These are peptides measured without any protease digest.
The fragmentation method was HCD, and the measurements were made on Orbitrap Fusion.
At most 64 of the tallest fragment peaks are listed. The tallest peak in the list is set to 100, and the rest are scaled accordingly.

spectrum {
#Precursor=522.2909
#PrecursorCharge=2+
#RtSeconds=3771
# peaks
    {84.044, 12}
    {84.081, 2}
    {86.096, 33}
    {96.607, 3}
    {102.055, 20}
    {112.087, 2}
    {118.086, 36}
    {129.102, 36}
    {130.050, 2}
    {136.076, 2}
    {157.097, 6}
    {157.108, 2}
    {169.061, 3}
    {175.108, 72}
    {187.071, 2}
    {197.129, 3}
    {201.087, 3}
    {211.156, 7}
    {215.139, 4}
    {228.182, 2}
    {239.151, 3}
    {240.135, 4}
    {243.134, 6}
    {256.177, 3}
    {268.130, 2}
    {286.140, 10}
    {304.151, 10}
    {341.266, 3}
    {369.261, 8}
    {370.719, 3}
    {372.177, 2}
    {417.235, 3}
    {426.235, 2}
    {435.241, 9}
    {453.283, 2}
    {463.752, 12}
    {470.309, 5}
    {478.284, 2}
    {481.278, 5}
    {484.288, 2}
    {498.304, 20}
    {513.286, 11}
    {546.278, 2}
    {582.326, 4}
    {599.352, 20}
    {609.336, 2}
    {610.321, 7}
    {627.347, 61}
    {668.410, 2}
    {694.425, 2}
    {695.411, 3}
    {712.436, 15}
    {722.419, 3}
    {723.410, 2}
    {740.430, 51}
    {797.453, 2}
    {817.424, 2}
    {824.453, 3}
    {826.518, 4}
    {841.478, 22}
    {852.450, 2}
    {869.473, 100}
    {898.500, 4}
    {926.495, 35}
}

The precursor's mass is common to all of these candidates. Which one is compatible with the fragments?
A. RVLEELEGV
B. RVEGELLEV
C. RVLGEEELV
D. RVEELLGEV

A, peptide RVLEELEGV. Totals of matched b and y ions: 15 for A, 6 for B, 5 for C and 10 for D.

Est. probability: 0.99
Annotation:
84.04  imm E-H2O
86.10  imm L/I
102.06  imm E
112.09  imm R-NH3
118.09  y1
157.10  y2-H2O
169.06  internal EG-H2O
175.11  y2
187.07  internal EG
215.14  internal LE-CO
228.18  a2
239.15  b2-NH3
243.13  internal LE
256.18  b2
286.14  y3-H2O
304.15  y3
341.27  a3
369.26  b3
370.72  b6 2+
372.18  internal LEE
417.24  y4
426.24  b7-H2O 2+
435.24  b7 2+
463.75  b8 2+
470.31  a4
481.28  b4-NH3
498.30  b4
513.29  precursor-H2O 2+
546.28  y5
599.35  a5
609.34  b5-H2O
610.32  b5-NH3
627.35  b5
712.44  a6
722.42  b6-H2O
723.41  b6-NH3
740.43  b6
841.48  a7
852.45  b7-NH3
869.47  b7
898.50  a8
926.50  b8